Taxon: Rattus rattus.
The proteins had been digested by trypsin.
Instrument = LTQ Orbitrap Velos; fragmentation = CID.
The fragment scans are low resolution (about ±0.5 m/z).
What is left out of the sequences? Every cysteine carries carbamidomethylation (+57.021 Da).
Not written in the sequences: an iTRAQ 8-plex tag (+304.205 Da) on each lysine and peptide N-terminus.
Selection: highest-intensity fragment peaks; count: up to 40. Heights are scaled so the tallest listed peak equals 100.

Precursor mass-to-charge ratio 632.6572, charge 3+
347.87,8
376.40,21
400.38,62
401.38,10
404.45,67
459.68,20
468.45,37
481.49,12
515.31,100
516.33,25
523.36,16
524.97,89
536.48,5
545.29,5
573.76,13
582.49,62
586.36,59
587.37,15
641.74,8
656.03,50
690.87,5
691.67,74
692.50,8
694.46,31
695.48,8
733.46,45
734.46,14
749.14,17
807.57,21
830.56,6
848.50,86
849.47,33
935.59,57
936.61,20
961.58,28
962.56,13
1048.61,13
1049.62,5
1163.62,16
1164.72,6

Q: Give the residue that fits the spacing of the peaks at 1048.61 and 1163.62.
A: Delta = 115.01; match: aspartate (D) (residue mass 115.03).

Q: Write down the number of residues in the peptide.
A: It contains 14 residues.

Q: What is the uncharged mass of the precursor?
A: That works out to 1894.950 Da: (m/z − 1.00728) × 3.

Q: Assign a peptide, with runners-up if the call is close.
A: AM[Oxidation]GNLQIDFADPQR
Confidence in the match: near certain
Could also be: none found

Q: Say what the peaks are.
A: 400.38 [y3]; 515.31 [y4]; 586.36 [y5]; 733.46 [y6]; 848.50 [y7]; 961.58 [y8]; 481.49 [y8^2]; 545.29 [y9^2]; 376.40 [b1]; 523.36 [b2]; 694.46 [b4]; 347.87 [b4^2]; 807.57 [b5]; 404.45 [b5^2]; 935.59 [b6]; 468.45 [b6^2]; 1048.61 [b7]; 524.97 [b7^2]; 1163.62 [b8]; 582.49 [b8^2]; 656.03 [b9^2]; 691.67 [b10^2]; 749.14 [b11^2]; 830.56 [y7-H2O]; 536.48 [y9-H2O^2]; 401.38 [y3 M+1]; 516.33 [y4 M+1]; 587.37 [y5 M+1]; 695.48 [b4 M+1]; 734.46 [y6 M+1]; 849.47 [y7 M+1]; 936.61 [b6 M+1]; 962.56 [y8 M+1]; 1049.62 [b7 M+1]; 1164.72 [b8 M+1]

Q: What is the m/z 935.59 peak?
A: Peak m/z 935.59 -> b6: the first 6 residues (AMGNLQ), charge 1+.

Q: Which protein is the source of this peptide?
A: Guanine nucleotide-binding protein G(i) subunit alpha-2 (Gnai2, P04897, Rattus norvegicus), residues 87 to 100.

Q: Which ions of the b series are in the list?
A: b1, b2, b4, b5, b6, b7, b8, b9, b10 and b11.

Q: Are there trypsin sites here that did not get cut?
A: None.